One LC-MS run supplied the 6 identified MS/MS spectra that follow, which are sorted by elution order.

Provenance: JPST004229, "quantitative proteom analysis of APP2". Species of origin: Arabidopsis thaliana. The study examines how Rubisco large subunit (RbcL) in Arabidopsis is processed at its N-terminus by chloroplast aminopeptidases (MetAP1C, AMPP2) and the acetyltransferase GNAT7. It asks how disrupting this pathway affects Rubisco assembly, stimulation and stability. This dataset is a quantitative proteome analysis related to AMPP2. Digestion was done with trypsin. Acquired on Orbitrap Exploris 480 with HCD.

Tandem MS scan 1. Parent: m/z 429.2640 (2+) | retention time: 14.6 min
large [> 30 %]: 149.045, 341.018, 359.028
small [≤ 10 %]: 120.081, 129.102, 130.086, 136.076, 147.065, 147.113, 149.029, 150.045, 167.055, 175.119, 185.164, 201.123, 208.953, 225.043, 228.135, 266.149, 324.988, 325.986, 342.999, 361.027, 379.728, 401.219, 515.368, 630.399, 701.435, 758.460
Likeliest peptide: VGADIVKR
Probability: 0.90
Competing matches: n/a
Modified residues: none
Bonds covered: 5 of 7
Neutral mass: 856.513 Da
Fragment matches:
* 129.102 = a2+
* 175.119 = y1+
* 228.135 = b3+
* 379.728 = y7++
* 515.368 = y4+
* 630.399 = y5+
* 701.435 = y6+
* 758.460 = y7+

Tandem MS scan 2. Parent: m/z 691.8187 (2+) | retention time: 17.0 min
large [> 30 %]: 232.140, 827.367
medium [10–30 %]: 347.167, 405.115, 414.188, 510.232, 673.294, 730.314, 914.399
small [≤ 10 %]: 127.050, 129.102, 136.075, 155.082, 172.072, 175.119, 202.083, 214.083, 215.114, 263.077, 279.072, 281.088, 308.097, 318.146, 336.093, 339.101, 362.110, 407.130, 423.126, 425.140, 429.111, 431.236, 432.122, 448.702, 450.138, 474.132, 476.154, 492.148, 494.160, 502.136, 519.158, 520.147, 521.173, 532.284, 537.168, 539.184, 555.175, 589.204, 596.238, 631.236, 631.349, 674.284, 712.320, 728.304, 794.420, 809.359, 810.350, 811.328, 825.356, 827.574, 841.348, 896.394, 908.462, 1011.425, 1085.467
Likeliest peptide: GSSDQNYVTAQGR
Probability: 0.99
Competing matches: n/a
Modified residues: none
Bonds covered: 7 of 12
Neutral mass: 1381.623 Da
Fragment matches:
* 127.050 = b2-H2O+
* 136.075 = Imm-Y
* 175.119 = y1+
* 214.083 = b3-H2O+
* 215.114 = y2-NH3+
* 232.140 = y2+
* 431.236 = y4+
* 532.284 = y5+
* 631.349 = y6+
* 794.420 = y7+
* 908.462 = y8+

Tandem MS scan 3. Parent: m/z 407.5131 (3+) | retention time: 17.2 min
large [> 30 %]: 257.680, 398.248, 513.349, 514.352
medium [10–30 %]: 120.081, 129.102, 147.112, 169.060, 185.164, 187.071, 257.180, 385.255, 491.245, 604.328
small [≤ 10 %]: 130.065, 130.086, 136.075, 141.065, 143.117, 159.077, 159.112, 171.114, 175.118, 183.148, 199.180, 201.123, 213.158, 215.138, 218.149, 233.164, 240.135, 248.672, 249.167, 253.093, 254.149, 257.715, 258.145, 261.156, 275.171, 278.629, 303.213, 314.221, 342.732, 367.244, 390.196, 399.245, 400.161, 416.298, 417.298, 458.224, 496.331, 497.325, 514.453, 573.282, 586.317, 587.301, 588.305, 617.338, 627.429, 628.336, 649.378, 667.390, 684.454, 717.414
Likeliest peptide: DHFM(+15.99)TPEEAK
Probability: 0.90
Competing matches: n/a
Modified residues: oxidation on M4
Bonds covered: 5 of 9
Neutral mass: 1219.517 Da
Fragment matches:
* 120.081 = Imm-F
* 129.102 = y1-H2O+
* 130.086 = y1-NH3+
* 147.112 = y1+
* 201.123 = y2-NH3+
* 218.149 = y2+
* 253.093 = b2+
* 400.161 = b3+
* 458.224 = y4-H2O+
* 573.282 = y5+

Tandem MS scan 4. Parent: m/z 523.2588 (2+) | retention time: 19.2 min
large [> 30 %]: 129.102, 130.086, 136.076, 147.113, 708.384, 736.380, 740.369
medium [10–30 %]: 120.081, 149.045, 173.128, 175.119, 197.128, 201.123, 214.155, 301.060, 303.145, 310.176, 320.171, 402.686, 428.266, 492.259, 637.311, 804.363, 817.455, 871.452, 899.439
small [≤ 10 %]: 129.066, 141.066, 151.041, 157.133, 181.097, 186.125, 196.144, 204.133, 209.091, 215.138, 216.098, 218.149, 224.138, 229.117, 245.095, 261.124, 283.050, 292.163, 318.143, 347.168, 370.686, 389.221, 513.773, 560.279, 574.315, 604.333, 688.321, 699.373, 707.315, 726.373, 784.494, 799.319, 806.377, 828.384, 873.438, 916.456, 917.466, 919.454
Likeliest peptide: QLPM(+15.99)NVGDR
Probability: 0.90
Competing matches: n/a
Modified residues: oxidation on M4
Bonds covered: 6 of 8
Neutral mass: 1044.503 Da
Fragment matches:
* 175.119 = y1+
* 214.155 = a2+
* 224.138 = b2-H2O+
* 347.168 = y3+
* 370.686 = y7-CH4SO++
* 402.686 = y7++
* 560.279 = y5+
* 707.315 = y6+
* 740.369 = y7-CH4SO+
* 804.363 = y7+
* 899.439 = y8-H2O+
* 917.466 = y8+

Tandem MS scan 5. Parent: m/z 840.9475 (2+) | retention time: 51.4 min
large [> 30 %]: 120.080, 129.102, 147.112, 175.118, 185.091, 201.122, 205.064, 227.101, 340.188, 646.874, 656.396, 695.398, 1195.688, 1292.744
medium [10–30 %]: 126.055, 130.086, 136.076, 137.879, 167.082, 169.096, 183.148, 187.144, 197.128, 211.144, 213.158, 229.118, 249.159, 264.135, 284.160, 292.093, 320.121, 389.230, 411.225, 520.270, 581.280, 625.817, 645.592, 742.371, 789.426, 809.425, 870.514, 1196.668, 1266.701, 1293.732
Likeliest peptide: GM(+15.99)SPPPLDAPLSIIEK
Probability: 0.90
Competing matches: n/a
Modified residues: oxidation on M2
Bonds covered: 6 of 15
Neutral mass: 1679.880 Da
Fragment matches:
* 129.102 = y1-H2O+
* 130.086 = y1-NH3+
* 147.112 = y1+
* 205.064 = b2+
* 292.093 = b3+
* 646.874 = y12++
* 695.398 = y13++
* 870.514 = y8+
* 1195.688 = y11+
* 1292.744 = y12+

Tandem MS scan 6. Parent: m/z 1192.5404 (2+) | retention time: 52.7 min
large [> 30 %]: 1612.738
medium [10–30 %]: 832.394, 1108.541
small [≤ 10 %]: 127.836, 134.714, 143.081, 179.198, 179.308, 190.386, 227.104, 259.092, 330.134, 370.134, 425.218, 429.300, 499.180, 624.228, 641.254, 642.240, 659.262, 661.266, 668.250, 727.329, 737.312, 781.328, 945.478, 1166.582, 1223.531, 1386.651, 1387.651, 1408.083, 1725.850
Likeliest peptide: AAEEGNSIPEYDYLPYFYSR
Probability: 0.90
Competing matches: n/a
Modified residues: none
Bonds covered: 8 of 19
Neutral mass: 2383.066 Da
Fragment matches:
* 143.081 = b2+
* 227.104 = internal PE
* 259.092 = internal EE
* 425.218 = y3+
* 641.254 = b7-H2O+
* 642.240 = b7-NH3+
* 659.262 = b7+
* 832.394 = y6+
* 945.478 = y7+
* 1108.541 = y8+
* 1386.651 = y10+
* 1387.651 = y10+ M+1
* 1612.738 = y12+
* 1725.850 = y13+